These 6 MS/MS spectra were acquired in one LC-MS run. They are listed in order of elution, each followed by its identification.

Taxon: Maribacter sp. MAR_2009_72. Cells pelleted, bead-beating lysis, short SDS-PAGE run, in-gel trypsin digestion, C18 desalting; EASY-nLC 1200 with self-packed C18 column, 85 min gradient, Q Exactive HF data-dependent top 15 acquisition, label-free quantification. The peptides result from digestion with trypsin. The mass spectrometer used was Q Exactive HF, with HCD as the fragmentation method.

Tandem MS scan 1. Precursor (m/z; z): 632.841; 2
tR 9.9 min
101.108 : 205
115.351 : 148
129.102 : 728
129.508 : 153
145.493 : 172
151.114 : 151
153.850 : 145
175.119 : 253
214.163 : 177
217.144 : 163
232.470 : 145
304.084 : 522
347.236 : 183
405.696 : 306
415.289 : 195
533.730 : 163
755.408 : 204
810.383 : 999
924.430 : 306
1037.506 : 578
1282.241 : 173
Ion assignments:
y7: 810.383
y9: 1037.506
y8: 924.430
y7++: 405.696
y1: 175.119
a1: 101.108
ID: KVINPSEANHR [0.90]
Mods: none
Explained intensity: 44%

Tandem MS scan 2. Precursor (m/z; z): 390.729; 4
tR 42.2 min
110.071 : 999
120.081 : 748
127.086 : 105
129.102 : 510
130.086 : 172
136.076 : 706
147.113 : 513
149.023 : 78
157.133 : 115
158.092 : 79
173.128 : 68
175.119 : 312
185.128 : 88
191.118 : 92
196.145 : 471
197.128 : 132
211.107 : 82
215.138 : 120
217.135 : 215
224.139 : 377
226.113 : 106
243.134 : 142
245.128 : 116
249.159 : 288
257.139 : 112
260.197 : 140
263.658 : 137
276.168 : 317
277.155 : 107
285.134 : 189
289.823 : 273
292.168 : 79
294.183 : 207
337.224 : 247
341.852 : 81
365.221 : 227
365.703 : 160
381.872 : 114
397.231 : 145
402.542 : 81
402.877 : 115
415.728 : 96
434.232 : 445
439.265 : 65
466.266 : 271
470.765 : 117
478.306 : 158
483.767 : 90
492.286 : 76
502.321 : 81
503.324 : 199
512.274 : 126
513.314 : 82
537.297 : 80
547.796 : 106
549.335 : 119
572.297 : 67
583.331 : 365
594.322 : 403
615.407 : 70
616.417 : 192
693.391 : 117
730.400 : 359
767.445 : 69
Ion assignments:
immonium F: 120.081
y1: 147.113
y1-H2O: 129.102
y2-H2O: 276.168
y3: 365.221
y2: 294.183
y1-NH3: 130.086
y4: 478.306
b7++: 397.231
y5: 549.335
b8++: 470.765
y2-NH3: 277.155
y7: 767.445
b4: 439.265
ID: KPNVKEPFAALAFK [0.99]
Mods: none
Explained intensity: 26%

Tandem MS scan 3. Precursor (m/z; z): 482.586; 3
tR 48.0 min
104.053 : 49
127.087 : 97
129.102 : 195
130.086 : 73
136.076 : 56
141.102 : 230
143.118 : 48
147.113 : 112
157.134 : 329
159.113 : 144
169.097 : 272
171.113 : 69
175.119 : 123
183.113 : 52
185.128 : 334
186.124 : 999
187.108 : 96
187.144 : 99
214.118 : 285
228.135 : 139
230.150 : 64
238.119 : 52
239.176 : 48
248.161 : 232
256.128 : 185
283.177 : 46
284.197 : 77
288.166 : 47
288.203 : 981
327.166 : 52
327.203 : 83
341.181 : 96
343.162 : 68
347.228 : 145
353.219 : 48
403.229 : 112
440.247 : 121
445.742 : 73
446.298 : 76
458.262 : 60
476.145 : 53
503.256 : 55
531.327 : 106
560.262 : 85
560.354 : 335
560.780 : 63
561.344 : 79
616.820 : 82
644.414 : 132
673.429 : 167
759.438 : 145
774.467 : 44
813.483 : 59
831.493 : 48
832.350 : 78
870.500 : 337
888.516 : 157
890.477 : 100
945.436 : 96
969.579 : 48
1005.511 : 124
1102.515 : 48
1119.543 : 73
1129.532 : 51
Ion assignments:
a2: 186.124
y2: 288.203
b2: 214.118
y6: 759.438
y5: 644.414
y8: 1005.511
y1: 175.119
y3: 403.229
y4: 531.327
y7: 890.477
b3: 327.203
y10++: 616.820
y9: 1119.543
y7++: 445.742
internal IND: 343.162
y8++: 503.256
internal NDMD: 476.145
immonium M: 104.053
y9-NH3: 1102.515
ID: NVINDMDIKDIR [0.99]
Mods: none
Explained intensity: 41%

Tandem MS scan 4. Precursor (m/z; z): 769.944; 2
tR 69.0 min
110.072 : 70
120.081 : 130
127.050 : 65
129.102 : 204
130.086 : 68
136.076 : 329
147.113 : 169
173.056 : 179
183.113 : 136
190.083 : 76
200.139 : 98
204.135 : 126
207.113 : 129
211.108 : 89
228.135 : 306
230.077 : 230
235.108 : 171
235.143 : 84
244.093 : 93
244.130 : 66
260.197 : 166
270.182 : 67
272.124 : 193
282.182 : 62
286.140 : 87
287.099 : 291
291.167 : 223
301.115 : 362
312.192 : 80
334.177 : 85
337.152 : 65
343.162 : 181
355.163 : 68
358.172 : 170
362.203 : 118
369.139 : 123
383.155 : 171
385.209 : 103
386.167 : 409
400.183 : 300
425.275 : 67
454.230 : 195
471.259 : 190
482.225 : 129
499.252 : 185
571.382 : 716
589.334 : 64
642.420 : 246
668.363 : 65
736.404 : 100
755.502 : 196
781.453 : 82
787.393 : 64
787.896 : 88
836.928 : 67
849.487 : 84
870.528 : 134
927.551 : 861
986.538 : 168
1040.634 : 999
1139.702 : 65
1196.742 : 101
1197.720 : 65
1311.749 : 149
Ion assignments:
y10: 1040.634
y9: 927.551
y5: 571.382
internal NDGV: 386.167
b2: 228.135
b4: 400.183
internal NDG: 287.099
y6: 642.420
internal ND: 230.077
y1-H2O: 129.102
y7: 755.502
internal DGV: 272.124
a5: 471.259
b5: 499.252
b3: 343.162
internal DG: 173.056
b4-NH3: 383.155
y1: 147.113
y2: 260.197
y13: 1311.749
y8: 870.528
b5-NH3: 482.225
internal DGVL: 385.209
a2: 200.139
b2-NH3: 211.108
internal LGD: 286.140
internal PTI: 312.192
y1-NH3: 130.086
internal PTIL: 425.275
internal GVL: 270.182
y11: 1139.702
internal IAP: 282.182
ID: INDGVLGDIAPTILK [0.99]
Mods: none
Explained intensity: 66%

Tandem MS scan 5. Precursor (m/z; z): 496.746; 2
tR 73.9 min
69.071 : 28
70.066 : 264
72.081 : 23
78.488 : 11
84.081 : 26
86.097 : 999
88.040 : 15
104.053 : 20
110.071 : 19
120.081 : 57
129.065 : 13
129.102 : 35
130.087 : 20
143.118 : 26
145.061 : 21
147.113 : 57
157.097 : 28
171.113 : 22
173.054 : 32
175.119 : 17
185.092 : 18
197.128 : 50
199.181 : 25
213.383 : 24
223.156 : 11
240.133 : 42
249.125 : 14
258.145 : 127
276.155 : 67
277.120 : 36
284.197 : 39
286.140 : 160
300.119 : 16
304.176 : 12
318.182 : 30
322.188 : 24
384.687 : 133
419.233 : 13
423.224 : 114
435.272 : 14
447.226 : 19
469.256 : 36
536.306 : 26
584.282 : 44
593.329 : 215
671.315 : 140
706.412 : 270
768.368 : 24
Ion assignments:
immonium L/I: 86.097
immonium P: 70.066
y6++: 384.687
immonium F: 120.081
a2: 197.128
y4: 584.282
y3: 469.256
internal PS-CO: 157.097
y2: 322.188
y6: 768.368
internal PS: 185.092
y1: 175.119
internal PSD: 300.119
immonium D: 88.040
y2-H2O: 304.176
ID: [Gln->pyro-Glu]-QIPSDFFR [0.99]
Mods: cyclisation to pyroglutamate on the N-terminus
Explained intensity: 50%

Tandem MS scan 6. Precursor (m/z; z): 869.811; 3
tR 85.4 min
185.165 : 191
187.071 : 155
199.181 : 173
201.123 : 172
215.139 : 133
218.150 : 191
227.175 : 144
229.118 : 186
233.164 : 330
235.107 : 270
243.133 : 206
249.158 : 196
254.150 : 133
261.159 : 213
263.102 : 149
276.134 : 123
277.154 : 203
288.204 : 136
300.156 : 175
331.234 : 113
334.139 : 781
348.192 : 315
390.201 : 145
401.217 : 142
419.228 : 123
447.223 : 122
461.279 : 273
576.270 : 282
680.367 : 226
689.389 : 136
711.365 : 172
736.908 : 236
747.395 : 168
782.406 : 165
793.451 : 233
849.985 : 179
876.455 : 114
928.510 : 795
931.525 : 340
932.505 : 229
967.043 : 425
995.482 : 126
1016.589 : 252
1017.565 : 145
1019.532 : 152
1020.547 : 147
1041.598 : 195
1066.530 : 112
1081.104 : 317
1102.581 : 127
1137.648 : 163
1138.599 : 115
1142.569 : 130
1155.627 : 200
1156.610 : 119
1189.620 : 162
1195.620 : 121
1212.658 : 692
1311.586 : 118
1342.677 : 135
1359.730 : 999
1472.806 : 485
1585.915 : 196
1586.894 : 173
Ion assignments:
y12: 1359.730
y8: 928.510
b3: 334.139
y11: 1212.658
y13: 1472.806
y17++: 967.043
y16++: 931.525
internal FL-CO: 233.164
y19++: 1081.104
internal AYL: 348.192
b5: 576.270
internal AYLL: 461.279
internal AY: 235.107
y18++: 1016.589
y13++: 736.908
y14++: 793.451
y12++: 680.367
internal FL: 261.159
internal LE: 243.133
internal YL: 277.154
y10: 1155.627
y14: 1585.915
internal YL-CO: 249.158
y9: 1041.598
y2: 218.150
internal EV: 229.118
y15++: 849.985
internal EVA: 300.156
internal LL-CO: 199.181
y2-NH3: 201.123
internal PNKEEL: 711.365
y20++: 1137.648
b2: 187.071
internal DF: 263.102
internal FLE: 390.201
internal LL: 227.175
internal LE-CO: 215.139
a4: 419.228
b4: 447.223
b21++: 1195.620
y10-NH3: 1138.599
y3: 331.234
ID: ADFLEVAYLLIFGNLPNKEELAK [0.99]
Mods: none
Explained intensity: 78%